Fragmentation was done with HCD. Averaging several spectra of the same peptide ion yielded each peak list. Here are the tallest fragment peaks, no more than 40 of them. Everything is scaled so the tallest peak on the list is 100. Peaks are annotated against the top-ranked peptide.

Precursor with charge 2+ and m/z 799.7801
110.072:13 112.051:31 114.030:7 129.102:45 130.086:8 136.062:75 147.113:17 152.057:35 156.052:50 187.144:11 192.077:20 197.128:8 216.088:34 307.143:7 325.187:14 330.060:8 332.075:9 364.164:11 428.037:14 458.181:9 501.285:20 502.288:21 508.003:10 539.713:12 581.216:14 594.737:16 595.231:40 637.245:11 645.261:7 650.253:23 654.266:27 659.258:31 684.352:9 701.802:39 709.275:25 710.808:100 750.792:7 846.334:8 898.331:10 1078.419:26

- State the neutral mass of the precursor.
  Neutral mass = 2 × (m/z − 1.00728) = 1597.546 Da.

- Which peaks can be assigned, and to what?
  147.113	y1+ +K
307.143	y2+ +C(+57.02)
364.164	y3+ +G
581.216	y5+ +GC(+57.02)
709.275	y7+ +GA
846.334	y8+ +H
129.102	y1-H2O+
130.086	y1-NH3+
458.181	y9-H3PO4++
1078.419	y10-H3PO4+
539.713	y10-H3PO4++
197.128	b2-H3PO4+
325.187	b3-H3PO4+
750.792	parent-H3PO4++
110.072	Imm-H

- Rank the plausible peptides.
  LT(+79.97)QYS(+79.97)HGAGC(+57.02)GC(+57.02)K (99%)

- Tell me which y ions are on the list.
  y1, y2, y3, y5, y7 and y8.